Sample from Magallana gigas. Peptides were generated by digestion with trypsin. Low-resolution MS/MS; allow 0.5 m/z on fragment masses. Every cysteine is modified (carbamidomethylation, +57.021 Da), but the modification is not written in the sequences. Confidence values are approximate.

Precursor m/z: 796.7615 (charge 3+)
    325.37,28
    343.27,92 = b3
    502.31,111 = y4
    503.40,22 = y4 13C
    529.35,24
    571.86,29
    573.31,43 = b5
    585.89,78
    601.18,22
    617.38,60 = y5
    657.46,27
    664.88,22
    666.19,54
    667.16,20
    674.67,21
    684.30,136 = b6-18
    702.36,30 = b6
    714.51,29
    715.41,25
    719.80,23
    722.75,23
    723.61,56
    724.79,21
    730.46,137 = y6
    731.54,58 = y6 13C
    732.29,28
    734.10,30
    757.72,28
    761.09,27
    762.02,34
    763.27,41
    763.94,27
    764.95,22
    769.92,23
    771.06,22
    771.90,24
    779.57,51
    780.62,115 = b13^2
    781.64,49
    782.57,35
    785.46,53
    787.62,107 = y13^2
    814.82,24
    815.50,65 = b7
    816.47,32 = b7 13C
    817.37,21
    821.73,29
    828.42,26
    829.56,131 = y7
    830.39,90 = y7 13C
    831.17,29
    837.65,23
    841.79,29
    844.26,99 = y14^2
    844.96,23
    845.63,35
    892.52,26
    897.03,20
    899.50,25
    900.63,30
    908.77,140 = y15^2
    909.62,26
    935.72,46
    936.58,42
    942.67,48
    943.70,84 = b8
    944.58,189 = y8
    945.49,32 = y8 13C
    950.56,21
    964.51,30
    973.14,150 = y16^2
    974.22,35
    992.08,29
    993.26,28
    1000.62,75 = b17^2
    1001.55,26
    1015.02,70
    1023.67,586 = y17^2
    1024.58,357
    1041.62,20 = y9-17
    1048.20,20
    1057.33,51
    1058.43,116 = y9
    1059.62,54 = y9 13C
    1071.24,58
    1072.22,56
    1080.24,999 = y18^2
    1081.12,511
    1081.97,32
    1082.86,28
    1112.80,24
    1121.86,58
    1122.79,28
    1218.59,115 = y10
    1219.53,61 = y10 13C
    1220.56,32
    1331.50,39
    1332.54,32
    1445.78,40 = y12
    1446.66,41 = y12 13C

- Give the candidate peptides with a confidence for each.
  TKITEELKNICNDVLDLLEK [99%]

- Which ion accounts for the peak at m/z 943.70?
  The ion at m/z 943.70 is b8, corresponding to the first 8 residues (TKITEELK), charge 1+.

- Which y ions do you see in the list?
  y4, y5, y6, y7, y8, y9, y10, y12, y13, y14, y15, y16, y17 and y18.